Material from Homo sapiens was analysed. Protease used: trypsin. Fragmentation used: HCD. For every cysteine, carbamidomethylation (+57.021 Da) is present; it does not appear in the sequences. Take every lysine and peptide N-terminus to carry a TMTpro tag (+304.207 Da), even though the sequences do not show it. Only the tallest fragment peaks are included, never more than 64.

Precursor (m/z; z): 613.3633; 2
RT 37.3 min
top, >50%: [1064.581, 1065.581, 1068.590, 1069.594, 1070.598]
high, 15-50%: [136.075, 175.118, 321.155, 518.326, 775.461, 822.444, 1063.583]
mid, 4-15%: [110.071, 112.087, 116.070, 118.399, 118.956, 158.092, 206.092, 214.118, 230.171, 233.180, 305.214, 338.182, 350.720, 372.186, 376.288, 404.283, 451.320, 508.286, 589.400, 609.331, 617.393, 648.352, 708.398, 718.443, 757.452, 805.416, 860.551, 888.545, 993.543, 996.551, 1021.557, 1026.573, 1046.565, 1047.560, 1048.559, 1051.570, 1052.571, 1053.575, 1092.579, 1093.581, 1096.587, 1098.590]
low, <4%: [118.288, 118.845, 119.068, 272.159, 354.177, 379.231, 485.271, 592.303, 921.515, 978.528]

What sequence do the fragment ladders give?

The 2+ precursor ion, m/z 613.3633, has neutral mass 1224.712 Da.

y ions read from the C-terminal end; the starting point is water plus a proton (19.018):
y1 175.118: +156.100 = R
y2 338.182: +163.064 = Y
y4 508.286: +170.104 = perhaps A + V, or G + L/I (order unknown)
y5 609.331: +101.045 = T
y6 708.398: +99.067 = V
y7 822.444: +114.046 = N
MH+ - last y ion: 403.28 = V with the terminal +304.21

b series read N-terminus first; origin at a proton (1.007):
b1 404.283: +403.276 = V with the terminal +304.21
b2 518.326: +114.043 = N
b3 617.393: +99.067 = V
b4 718.443: +101.050 = T
b5 775.461: +57.018 = G
b6 888.545: +113.084 = L/I
(MH+ - H2O) less the final b ion: 319.16 = perhaps R + Y (order unknown)

Matched peptide: VNVTGIYR. Calculated mass: 1224.715 Da. These steps cannot tell L from I.

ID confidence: 0.99
Identified fragments: 175.118 y1 +R, 338.182 y2 +Y, 508.286 y4 +GI, 609.331 y5 +T, 708.398 y6 +V, 822.444 y7 +N, 404.283 b1 +V, 518.326 b2 +N, 617.393 b3 +V, 718.443 b4 +T, 775.461 b5 +G, 888.545 b6 +I, 158.092 y1-NH3, 321.155 y2-NH3, 592.303 y5-NH3, 805.416 y7-NH3, 757.452 b5-H2O, 376.288 a1, 589.400 a3, 860.551 a6, 272.159 int TGI, 372.186 int NVTG, 112.087 Imm-R-NH3, 136.075 Imm-Y, 305.214 intact tag